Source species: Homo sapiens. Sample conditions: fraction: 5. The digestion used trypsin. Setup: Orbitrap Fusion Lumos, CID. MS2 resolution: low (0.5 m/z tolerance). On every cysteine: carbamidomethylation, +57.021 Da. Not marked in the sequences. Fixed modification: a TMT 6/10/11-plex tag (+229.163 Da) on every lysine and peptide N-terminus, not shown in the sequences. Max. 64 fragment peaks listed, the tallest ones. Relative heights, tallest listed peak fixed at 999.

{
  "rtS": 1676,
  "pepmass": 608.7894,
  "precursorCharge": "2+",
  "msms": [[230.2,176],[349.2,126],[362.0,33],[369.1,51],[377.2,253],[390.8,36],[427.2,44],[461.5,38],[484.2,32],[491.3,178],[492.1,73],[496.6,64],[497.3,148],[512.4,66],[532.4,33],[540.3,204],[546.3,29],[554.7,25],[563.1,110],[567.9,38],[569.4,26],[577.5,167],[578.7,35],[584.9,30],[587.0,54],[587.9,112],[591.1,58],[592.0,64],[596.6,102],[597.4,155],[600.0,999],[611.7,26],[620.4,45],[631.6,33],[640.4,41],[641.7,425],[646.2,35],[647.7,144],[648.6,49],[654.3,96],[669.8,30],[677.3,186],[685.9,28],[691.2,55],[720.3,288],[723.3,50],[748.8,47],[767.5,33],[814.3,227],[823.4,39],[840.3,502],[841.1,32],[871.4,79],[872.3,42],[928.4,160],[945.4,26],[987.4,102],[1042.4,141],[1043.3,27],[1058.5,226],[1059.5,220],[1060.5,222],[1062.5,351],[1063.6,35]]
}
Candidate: FYGGCGGNR
P(correct): 99%
Mods: only the fixed ones; Chemical formula: C49[13C]4H78N15[15N]O15S; Theoretical neutral mass: 1215.5658 Da; Mass error: -1.3 ppm; Matched intensity: 46%; Bond coverage: 8 of 8; Source protein: Amyloid-beta precursor protein (APP, P05067); Position in protein: 320-328; Observed mass: 1215.564 Da; Termini: one end was not made by the enzyme
Assigned peaks:
- a1+, 349.2
- b1+, 377.2
- a2+, 512.4
- b2+, 540.3
- y5+, 563.1
- a3+, 569.4
- b3+, 597.4
- precursor-H2O++, 600.0
- y6+, 620.4
- b4+, 654.3
- y7+, 677.3
- b5+, 814.3
- y8-NH3+, 823.4
- y8+, 840.3
- b6+, 871.4
- b6+ isotope, 872.3
- b7+, 928.4
- b8+, 1042.4
- b8+ isotope, 1043.3